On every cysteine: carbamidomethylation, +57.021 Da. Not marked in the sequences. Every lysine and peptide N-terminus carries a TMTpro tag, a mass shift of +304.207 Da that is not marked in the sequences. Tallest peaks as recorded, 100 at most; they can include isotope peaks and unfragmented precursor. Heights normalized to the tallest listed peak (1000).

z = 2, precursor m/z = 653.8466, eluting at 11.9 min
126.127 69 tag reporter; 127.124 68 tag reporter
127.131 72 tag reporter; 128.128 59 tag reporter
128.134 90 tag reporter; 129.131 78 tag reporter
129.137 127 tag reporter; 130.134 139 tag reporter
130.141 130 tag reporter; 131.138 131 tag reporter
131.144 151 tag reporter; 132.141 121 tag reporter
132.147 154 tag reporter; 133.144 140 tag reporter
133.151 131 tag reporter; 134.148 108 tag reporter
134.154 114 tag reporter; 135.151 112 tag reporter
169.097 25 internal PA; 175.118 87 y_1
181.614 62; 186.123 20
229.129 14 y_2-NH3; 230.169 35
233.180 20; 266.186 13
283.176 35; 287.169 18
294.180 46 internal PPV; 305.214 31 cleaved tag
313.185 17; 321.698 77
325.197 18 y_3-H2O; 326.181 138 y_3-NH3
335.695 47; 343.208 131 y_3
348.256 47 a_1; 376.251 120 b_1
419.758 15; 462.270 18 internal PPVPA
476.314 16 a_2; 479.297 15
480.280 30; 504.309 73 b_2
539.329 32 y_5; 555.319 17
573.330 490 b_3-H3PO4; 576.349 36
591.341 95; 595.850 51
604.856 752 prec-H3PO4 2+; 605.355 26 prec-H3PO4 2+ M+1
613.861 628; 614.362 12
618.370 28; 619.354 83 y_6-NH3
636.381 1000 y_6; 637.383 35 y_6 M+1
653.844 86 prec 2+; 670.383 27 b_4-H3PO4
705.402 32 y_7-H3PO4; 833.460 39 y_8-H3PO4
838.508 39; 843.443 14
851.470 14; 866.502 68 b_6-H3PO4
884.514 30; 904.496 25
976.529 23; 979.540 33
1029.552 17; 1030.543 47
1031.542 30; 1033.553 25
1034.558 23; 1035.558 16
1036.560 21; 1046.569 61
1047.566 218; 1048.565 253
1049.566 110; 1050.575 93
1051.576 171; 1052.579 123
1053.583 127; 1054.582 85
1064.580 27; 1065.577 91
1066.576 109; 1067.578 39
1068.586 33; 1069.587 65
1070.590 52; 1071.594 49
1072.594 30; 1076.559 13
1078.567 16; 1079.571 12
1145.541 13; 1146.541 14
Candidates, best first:
* AQS[+79.9663]PPVPAR (99%)
Modified residues: phosphorylation on S3
Monoisotopic mass: 1305.6767 Da
Precursor error: +1.5 ppm
Matched intensity: 61%
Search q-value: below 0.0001
Taxon: Homo sapiens
Precursor neutral mass: 1305.679 Da
Order not fixed by the main ion series: P5-V6, P7-A8

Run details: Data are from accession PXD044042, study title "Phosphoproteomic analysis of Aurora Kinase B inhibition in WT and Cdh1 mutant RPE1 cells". Organism of origin: Homo sapiens. Experimental condition: strain: RPE1; material: cells; tmt mix: wild type and Cdh1 mutant, barasertib and untreated. Proteins were digested with trypsin. Spectra were acquired by HCD fragmentation; the instrument was Orbitrap Eclipse.